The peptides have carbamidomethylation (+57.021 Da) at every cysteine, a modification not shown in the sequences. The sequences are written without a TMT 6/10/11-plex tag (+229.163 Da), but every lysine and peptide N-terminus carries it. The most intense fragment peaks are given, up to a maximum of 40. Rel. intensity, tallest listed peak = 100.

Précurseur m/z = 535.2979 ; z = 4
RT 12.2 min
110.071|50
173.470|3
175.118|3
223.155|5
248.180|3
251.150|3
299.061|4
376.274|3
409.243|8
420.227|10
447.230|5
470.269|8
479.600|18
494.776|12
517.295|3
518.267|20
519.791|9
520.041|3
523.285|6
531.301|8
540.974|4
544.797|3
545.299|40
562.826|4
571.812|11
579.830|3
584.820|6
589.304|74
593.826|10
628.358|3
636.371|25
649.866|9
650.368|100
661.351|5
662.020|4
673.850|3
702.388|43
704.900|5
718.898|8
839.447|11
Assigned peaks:
| m/z | ion |
|---|---|
| 110.07 | imm H |
| 175.12 | y1+ |
| 223.16 | LH-CO internal |
| 251.15 | LH internal |
| 409.24 | b3++ |
| 420.23 | y8++ |
| 447.23 | y4+ |
| 479.60 | b9+++ |
| 494.78 | b5++ |
| 517.30 | b10+++ |
| 518.27 | y5+ |
| 540.97 | b11+++ |
| 545.30 | b6++ |
| 584.82 | b7-H2O++ |
| 589.30 | y6+ |
| 593.83 | b7++ |
| 650.37 | b8++ |
| 661.35 | y13++ |
| 702.39 | y7+ |
| 718.90 | b9++ |
| 839.45 | y8+ |
Peptide call: DKDGNTPLHIAASQGR (confidence 99%)
Elemental formula: C85[13C]8H154N26[15N]2O29 | Precursor error: -1.0 ppm | Bond coverage: 10 of 15 | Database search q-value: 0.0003 | Measured neutral mass: 2137.162 Da | Residues whose order the peaks leave open: D1-D3, G4-N5, S13-G15

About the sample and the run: The sample originates from Thermochaetoides thermophila. Proteolytic enzyme: trypsin. How were the spectra acquired? On Q Exactive Plus, using HCD.